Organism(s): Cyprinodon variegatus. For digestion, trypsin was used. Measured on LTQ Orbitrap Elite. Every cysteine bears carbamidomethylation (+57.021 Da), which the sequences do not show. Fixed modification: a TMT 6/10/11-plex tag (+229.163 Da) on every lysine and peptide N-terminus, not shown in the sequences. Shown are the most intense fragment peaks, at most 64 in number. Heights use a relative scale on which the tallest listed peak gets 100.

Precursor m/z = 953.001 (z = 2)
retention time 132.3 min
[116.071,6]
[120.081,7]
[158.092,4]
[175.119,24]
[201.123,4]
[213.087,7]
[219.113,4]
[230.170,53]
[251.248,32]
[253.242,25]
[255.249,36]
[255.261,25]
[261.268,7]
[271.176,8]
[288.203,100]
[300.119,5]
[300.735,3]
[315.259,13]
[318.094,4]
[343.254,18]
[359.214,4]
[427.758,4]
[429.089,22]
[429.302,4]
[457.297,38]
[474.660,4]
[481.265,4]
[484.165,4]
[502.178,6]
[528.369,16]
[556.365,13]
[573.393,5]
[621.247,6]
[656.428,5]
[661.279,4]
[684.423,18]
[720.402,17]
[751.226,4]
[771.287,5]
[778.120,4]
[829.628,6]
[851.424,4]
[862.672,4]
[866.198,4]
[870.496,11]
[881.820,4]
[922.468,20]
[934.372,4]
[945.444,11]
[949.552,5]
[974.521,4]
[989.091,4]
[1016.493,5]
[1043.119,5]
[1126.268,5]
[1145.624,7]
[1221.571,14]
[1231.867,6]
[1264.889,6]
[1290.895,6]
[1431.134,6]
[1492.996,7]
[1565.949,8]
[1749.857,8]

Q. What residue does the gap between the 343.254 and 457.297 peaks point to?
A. gap=114.043; residue=asparagine (N); residue mass=114.043

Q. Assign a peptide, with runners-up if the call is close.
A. LNVQPSDSDFAVDIR (99%)

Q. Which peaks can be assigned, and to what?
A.
  120.08 F immonium
  158.09 y1-NH3
  175.12 y1
  219.11 int FA
  230.17 intact tag
  271.18 y2-NH3
  288.20 y2
  300.12 int PSD
  315.26 a1
  318.09 int DSD
  343.25 b1
  429.30 a2
  457.30 b2
  502.18 int PSDSD
  528.37 a3
  556.37 b3
  656.43 a4
  684.42 b4
  720.40 y6
  922.47 y8
  1221.57 y11

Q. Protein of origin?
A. UDP-glucose ceramide glucosyltransferase-like 1 (A0A3Q2CD61), residues 429 to 443 (other genes whose proteins hold it: 1).

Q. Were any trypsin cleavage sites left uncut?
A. None present.